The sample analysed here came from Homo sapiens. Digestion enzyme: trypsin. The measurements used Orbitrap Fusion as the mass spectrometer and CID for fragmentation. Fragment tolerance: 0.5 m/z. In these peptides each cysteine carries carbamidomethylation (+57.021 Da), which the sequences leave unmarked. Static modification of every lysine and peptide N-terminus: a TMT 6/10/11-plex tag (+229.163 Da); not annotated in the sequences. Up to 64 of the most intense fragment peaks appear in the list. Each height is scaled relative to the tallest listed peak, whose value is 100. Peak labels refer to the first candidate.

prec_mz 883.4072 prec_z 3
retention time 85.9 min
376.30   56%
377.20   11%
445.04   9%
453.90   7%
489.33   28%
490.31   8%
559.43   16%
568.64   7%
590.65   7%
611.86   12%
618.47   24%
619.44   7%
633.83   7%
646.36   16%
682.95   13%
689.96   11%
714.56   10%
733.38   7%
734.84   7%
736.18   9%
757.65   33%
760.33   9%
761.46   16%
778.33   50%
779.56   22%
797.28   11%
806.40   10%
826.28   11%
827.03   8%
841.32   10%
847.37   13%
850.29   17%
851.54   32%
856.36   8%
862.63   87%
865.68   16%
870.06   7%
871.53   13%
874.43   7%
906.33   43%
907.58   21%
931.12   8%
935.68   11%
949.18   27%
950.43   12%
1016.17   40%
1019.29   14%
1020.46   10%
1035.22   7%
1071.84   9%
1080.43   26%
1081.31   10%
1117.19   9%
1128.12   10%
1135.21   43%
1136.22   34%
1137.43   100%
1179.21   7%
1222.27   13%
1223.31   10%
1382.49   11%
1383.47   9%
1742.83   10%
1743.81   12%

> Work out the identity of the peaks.
376.30 → y1 +K
489.33 → y2 +L
618.47 → y3 +E
778.33 → y4 +C
906.33 → y5 +Q
453.90 → y5(2+)
1019.29 → y6 +I
590.65 → y7(2+) +C
633.83 → y8(2+) +S
757.65 → y10(2+) +SC
850.29 → y11(2+) +W
646.36 → b4
733.38 → b5 +S
1135.21 → b8 +ESW
1222.27 → b9 +S
611.86 → b9(2+)
1382.49 → b10 +C
1742.83 → b13 +SCI
935.68 → b14(2+) +Q
1016.17 → b15(2+) +C
1080.43 → b16(2+) +E
1137.43 → b17(2+) +L
760.33 → y4-H2O
841.32 → y11-H2O(2+)
682.95 → b10-H2O(2+)
806.40 → b12-H2O(2+)
1128.12 → b17-H2O(2+)
862.63 → b13-H2O(2+) or b6
377.20 → y1 13C
490.31 → y2 13C
619.44 → y3 13C
1020.46 → y6 13C
1136.22 → b8 13C
1223.31 → b9 13C
1383.47 → b10 13C
1743.81 → b13 13C

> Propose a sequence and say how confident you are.
ESAESESWSCSCIQCELK
Estimated probability: 0.99

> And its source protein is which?
G-protein coupled receptor-associated sorting protein 2 (GPRASP2, Q96D09), residues 575 to 592.